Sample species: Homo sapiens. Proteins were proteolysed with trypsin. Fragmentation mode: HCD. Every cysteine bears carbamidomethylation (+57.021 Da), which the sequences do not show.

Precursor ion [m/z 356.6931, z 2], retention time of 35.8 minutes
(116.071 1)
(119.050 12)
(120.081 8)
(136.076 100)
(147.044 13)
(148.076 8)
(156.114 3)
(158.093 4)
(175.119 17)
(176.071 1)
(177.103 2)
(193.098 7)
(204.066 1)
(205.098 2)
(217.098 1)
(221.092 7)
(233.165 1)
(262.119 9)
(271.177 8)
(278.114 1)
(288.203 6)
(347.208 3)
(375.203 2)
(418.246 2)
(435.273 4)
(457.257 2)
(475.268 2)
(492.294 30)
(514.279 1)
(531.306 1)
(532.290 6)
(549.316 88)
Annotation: 175.119 is y1, 288.203 is y2, 435.273 is y3, 492.294 is y4, 549.316 is y5, 221.092 is b2, 278.114 is b3, 158.093 is y1-NH3, 271.177 is y2-NH3, 418.246 is y3-NH3, 475.268 is y4-NH3, 532.290 is y5-NH3, 193.098 is a2, 177.103 is internal GF-CO, 205.098 is internal GF, 262.119 is internal GGF, 375.203 is internal GGFL, 120.081 is Imm-F, 136.076 is Imm-Y
What it could be:
* YGGFLR (prob. 99%)
Modified residues: none
Formula: C34H49N9O8
Error: +1.7 ppm
Intensity explained: 86%
Species: Homo sapiens
Precursor neutral mass: 711.372 Da